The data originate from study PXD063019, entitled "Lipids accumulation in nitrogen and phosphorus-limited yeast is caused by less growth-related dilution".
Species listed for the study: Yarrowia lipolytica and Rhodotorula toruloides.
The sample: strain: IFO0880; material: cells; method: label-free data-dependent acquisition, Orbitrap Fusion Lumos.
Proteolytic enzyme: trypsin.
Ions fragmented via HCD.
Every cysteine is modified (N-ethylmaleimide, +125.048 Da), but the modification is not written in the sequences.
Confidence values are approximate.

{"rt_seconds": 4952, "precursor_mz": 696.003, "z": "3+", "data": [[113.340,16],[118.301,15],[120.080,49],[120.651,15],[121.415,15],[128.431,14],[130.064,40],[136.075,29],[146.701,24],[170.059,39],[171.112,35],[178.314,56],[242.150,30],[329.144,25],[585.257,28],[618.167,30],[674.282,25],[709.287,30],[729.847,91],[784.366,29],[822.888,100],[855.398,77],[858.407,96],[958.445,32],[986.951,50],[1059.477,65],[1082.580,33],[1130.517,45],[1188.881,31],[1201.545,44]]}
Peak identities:
y5+	585.257
y7+ +AQ	784.366
y8+ +A	855.398
y10+ +GF	1059.477
y11+ +A	1130.517
y12+ +A	1201.545
y15++ +GSL	729.847
y16++ +W	822.888
y17++ +A	858.407
y19++ +AE	958.445
y20++ +G	986.951
b2+ +IG	171.112
b3+ +A	242.150
GAEA internal	329.144
imm F	120.080
Candidate: IGAEAWGSLAAGFAAQGEHDK (0.99)
Formula: C92H136N26O30
Matched intensity: 66%
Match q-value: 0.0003
Measured neutral mass: 2084.987 Da